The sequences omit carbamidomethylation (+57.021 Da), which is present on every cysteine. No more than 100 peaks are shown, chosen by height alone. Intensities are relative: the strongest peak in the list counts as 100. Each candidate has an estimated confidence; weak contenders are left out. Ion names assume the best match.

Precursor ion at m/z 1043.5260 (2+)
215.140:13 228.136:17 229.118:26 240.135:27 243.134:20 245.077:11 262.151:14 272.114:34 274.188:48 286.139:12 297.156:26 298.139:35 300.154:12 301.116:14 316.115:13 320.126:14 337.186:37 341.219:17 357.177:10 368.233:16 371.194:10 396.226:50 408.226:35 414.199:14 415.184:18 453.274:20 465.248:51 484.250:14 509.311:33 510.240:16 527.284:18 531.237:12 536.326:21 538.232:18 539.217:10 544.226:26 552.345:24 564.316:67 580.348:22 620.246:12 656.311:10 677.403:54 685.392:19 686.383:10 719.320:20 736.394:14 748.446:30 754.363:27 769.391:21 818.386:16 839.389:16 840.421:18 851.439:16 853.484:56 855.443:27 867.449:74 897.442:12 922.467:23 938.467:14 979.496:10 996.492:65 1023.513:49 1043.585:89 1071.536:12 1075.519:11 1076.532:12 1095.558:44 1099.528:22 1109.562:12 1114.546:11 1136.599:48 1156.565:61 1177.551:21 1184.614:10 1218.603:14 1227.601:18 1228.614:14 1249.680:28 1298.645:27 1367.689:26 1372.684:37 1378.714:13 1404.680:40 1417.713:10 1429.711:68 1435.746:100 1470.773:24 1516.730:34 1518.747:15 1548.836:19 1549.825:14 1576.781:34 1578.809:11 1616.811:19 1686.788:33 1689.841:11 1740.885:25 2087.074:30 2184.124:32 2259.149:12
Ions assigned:
736.394,y6
922.467,y8
1023.513,y9
1136.599,y10
1249.680,y11
1378.714,y12
1435.746,y13
1548.836,y14
320.126,b3
538.232,b5
510.240,a5
Suggested sequence: DGFFAIGELLTADEVAVYR
Confidence: 90%
Next best: none
Modified residues: none
Elemental formula: C96H144N22O30
Precursor error: -2.1 ppm
Matched intensity: 13%
Bonds covered: 9 of 18
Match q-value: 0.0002
Protein match: Ectoine hydroxylase (SRIMR7_31765, A0ABY3Z8V4)
Position in protein: 50-68
Protein's organism: Streptomyces rimosus
Order not fixed by the main ion series: D1-F3, F4-A5, A12-D13, E14-R19

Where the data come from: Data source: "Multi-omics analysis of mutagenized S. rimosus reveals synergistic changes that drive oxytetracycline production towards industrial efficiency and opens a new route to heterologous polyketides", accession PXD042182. Species sampled: Streptomyces rimosus subsp. rimosus. For digestion, trypsin was used. Recorded on Q Exactive HF. Fragment peaks have been charge-reduced to 1+ wherever their charge could be determined.